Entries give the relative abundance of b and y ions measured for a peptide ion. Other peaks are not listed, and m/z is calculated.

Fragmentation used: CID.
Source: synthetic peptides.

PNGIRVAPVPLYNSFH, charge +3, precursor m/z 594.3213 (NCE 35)
-----
(212.10,1) <b2>
(354.71,6) <b7(2+)>
(390.18,2) <y3>
(403.24,32) <b8(2+)>
(439.21,100) <y7(2+)>
(452.77,29) <b9(2+)>
(488.75,2) <y8(2+)>
(501.30,15) <b10(2+)>
(504.22,5) <y4>
(537.27,5) <y9(2+)>
(538.31,3) <b5>
(557.84,7) <b11(2+)>
(572.79,3) <y10(2+)>
(637.38,4) <b6>
(639.37,4) <b12(2+)>
(667.28,24) <y5>
(696.39,3) <b13(2+)>
(700.38,1) <y12(2+)>
(708.42,9) <b7>
(739.91,49) <b14(2+)>
(756.92,1) <y13(2+)>
(780.37,9) <y6>
(785.43,12) <y14(2+)>
(805.47,2) <b8>
(813.44,5) <b15(2+)>
(842.45,7) <y15(2+)>
(877.42,49) <y7>
(904.54,53) <b9>
(1073.54,2) <y9>
-----

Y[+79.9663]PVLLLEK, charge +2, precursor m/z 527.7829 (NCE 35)
-----
(276.16,6) <y2>
(341.09,34) <b2>
(357.74,3) <y6(2+)>
(389.24,25) <y3>
(406.27,25) <y7(2+)>
(440.16,34) <b3>
(502.32,55) <y4>
(553.24,22) <b4>
(615.41,100) <y5>
(666.33,19) <b5>
(714.48,48) <y6>
(779.41,10) <b6>
(811.53,11) <y7>
(908.45,10) <b7>
-----

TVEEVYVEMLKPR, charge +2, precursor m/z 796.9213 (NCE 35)
-----
(272.17,18) <y2>
(330.17,5) <b3>
(387.22,1) <y6(2+)>
(400.27,30) <y3>
(436.75,3) <y7(2+)>
(459.21,14) <b4>
(513.35,13) <y4>
(518.29,5) <y8(2+)>
(558.28,9) <b5>
(567.82,9) <y9(2+)>
(632.34,16) <y10(2+)>
(644.39,28) <y5>
(661.34,5) <b11(2+)>
(696.86,70) <y11(2+)>
(709.87,2) <b12(2+)>
(721.34,11) <b6>
(746.40,4) <y12(2+)>
(773.43,53) <y6>
(820.41,5) <b7>
(872.50,50) <y7>
(949.45,8) <b8>
(1035.57,100) <y8>
(1080.49,11) <b9>
(1134.63,23) <y9>
(1193.58,13) <b10>
(1263.68,9) <y10>
(1321.67,1) <b11>
(1392.72,15) <y11>
(1418.72,3) <b12>
-----

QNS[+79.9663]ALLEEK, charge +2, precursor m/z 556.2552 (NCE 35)
-----
(243.11,5) <b2>
(276.16,42) <y2>
(405.20,80) <y3>
(410.11,21) <b3>
(435.20,2) <y7(2+)>
(481.14,32) <b4>
(492.23,6) <y8(2+)>
(518.28,100) <y4>
(594.23,8) <b5>
(631.37,37) <y5>
(702.40,15) <y6>
(707.31,4) <b6>
(836.35,5) <b7>
(869.40,8) <y7>
(965.40,2) <b8>
(983.44,2) <y8>
-----

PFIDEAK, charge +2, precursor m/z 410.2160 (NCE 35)
-----
(147.11,6) <y1>
(218.15,60) <y2>
(245.13,37) <b2>
(347.19,14) <y3>
(358.21,9) <b3>
(361.69,2) <y6(2+)>
(462.22,16) <y4>
(473.24,24) <b4>
(575.30,100) <y5>
(602.28,36) <b5>
(673.32,4) <b6>
(722.37,39) <y6>
-----